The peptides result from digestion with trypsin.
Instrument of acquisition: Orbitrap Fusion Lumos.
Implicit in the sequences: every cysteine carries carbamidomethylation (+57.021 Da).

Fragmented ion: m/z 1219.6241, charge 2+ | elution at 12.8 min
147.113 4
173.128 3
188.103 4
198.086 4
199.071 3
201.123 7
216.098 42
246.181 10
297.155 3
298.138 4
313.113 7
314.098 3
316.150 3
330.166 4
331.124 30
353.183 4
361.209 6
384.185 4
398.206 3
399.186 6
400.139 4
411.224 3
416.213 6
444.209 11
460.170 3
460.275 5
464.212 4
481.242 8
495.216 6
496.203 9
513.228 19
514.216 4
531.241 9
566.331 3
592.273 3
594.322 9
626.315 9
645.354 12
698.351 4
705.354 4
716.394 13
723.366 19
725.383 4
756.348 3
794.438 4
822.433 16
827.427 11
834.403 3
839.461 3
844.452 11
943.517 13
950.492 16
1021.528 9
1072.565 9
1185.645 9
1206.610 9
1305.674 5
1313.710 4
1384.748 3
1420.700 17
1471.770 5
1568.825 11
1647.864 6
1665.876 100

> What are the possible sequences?
NTDISIEPPSAQLEVQAGQVDVK - very strong, 99%

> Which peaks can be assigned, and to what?
y1	147.113
y2	246.181
y3	361.209
y4	460.275
y6	645.354
y7	716.394
y8	844.452
y9	943.517
y10	1072.565
y11	1185.645
y12	1313.710
y13	1384.748
y14	1471.770
y15	1568.825
y16	1665.876
b2	216.098
b3	331.124
b4	444.209
b5	531.241
y8-NH3	827.427
y16-H2O	1647.864
b2-H2O	198.086
b2-NH3	199.071
b3-H2O	313.113
b3-NH3	314.098
b5-H2O	513.228
b5-NH3	514.216
b6-H2O	626.315
b7-NH3	756.348
a2	188.103
a4	416.213
internal-IS-CO	173.128
internal-IS	201.123
internal-DIS-H2O	298.138
internal-DIS	316.150
internal-TDI	330.166
internal-PPSA	353.183
internal-PSAQ	384.185
internal-PPSAQ	481.242
internal-PPSAQL	594.322